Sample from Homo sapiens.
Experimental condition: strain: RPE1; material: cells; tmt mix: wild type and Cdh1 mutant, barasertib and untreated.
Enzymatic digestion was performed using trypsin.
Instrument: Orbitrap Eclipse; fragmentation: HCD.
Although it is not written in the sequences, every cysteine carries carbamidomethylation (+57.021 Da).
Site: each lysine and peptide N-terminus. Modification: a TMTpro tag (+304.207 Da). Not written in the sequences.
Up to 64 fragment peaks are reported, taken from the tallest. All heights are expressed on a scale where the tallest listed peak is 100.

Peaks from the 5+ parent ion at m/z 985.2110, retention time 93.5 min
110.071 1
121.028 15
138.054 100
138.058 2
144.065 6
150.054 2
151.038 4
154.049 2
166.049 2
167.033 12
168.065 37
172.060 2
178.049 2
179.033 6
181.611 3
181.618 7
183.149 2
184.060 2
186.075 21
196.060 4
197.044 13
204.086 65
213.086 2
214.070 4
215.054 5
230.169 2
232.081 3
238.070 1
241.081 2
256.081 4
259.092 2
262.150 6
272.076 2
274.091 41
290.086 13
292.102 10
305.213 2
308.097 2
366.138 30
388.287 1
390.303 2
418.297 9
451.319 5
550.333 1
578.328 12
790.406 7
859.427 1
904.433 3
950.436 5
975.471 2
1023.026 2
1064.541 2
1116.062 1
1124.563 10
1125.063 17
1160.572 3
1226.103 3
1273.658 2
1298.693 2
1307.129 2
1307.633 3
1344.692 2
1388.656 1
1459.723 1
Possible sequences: {"LCPDCPLLAPLN(+2876.99)DSR": "high"}
Mods: an N-glycan of composition HexNAc5Hex6NeuAc2NeuGc1 on N12
Theoretical neutral mass: 4921.0356 Da
Mass error: -3.4 ppm
Intensity explained: 77%
Protein: Alpha-2-HS-glycoprotein (AHSG, P12763)
Protein positions: 145-159
Ions assigned: 138.05 (HexNAc fragment); 144.07 (HexNAc fragment); 168.07 (HexNAc-2H2O); 186.08 (HexNAc-H2O); 204.09 (HexNAc); 213.09 (internal PD); 262.15 (y2); 274.09 (NeuAc-H2O); 290.09 (NeuGc-H2O); 292.10 (NeuAc); 305.21 (tag ion); 308.10 (NeuGc); 366.14 (HexHexNAc); 390.30 (a1); 418.30 (b1); 550.33 (a2); 578.33 (b2); 790.41 (b4); 950.44 (b5); 1023.03 (Y0++); 1124.56 (Y1++); 1125.06 (Y1++ isotope); 1160.57 (b7); 1226.10 (Y2++); 1273.66 (b8); 1307.13 (Y3++); 1307.63 (Y3++ isotope); 1344.69 (b9)